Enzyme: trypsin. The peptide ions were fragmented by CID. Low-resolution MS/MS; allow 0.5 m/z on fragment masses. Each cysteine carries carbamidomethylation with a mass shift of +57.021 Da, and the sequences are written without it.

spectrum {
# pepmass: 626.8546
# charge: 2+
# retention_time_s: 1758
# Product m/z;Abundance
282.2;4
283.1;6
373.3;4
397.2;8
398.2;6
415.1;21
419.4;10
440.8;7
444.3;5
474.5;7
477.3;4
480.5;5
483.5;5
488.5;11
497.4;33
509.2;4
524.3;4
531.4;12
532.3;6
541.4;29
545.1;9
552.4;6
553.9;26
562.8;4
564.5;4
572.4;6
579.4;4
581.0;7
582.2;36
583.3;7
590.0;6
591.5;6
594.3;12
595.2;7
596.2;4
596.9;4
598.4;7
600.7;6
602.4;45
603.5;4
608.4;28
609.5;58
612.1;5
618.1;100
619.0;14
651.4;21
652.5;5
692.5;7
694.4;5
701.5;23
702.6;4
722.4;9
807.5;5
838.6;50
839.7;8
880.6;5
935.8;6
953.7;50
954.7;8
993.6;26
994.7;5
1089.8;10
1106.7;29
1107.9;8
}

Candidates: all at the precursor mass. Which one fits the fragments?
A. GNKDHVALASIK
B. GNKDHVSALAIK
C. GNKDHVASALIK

It is C, GNKDHVASALIK.

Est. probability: 99%
Fragment ions:
b3-H2O	282.2
y3	373.3
b4-H2O	397.2
y4	444.3
y9(2+)	477.3
b10(2+)	497.4
a5	524.3
y5	531.4
y5 isotope	532.3
y10(2+)	541.4
b5	552.4
b11(2+)	553.9
y11(2+)	598.4
y6	602.4
y6 isotope	603.5
p-H2O(2+)	618.1
b6	651.4
b6 isotope	652.5
y7	701.5
y7 isotope	702.6
b7	722.4
y8	838.6
y8 isotope	839.7
b9	880.6
y9	953.7
y9 isotope	954.7
b10	993.6
b10 isotope	994.7
b11	1106.7
b11 isotope	1107.9